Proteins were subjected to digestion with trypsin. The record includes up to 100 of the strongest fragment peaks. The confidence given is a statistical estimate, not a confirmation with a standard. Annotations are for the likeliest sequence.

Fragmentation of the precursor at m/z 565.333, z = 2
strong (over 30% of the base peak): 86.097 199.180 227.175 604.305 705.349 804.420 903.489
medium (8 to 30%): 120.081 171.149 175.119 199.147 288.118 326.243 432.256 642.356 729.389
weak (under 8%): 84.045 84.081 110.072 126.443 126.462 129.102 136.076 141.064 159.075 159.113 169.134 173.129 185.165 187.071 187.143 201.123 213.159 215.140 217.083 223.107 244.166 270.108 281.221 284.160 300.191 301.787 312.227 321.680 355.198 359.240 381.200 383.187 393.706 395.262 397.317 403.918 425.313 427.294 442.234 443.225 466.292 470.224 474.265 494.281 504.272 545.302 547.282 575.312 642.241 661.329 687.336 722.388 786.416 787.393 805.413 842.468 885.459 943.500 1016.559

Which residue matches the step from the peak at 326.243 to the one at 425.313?
Gap of 99.070 observed, consistent with residue mass 99.068 for valine (V).

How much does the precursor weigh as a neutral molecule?
The expression (m/z − 1.00728) × 2 evaluates to 1128.651 Da.

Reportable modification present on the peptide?
Modifications to report: none.

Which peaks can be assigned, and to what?
705.35: y7
227.18: b2
804.42: y8
199.18: a2
903.49: y9
86.10: imm. L/I
604.31: y6
432.26: y4
326.24: b3
175.12: y1
547.28: y5
185.17: int(LV-CO)
213.16: int(LV)
201.12: int(VT)
312.23: int(LVV)
425.31: b4
300.19: int(VVT)
159.08: int(TG)
786.42: y8-H2O
787.39: y8-NH3
687.34: y7-H2O
397.32: a4
173.13: int(VT-CO)
393.71: y8-H2O^2+
141.06: int(TG-H2O)

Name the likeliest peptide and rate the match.
LLVVTGDGTVR, 99%
Looks chimeric with: ADTLSPADLAR (2+), giving b2 187.07, b3 288.12, y3 359.24, y4 474.27, y5 545.30, y6 642.36, y7 729.39, y8 842.47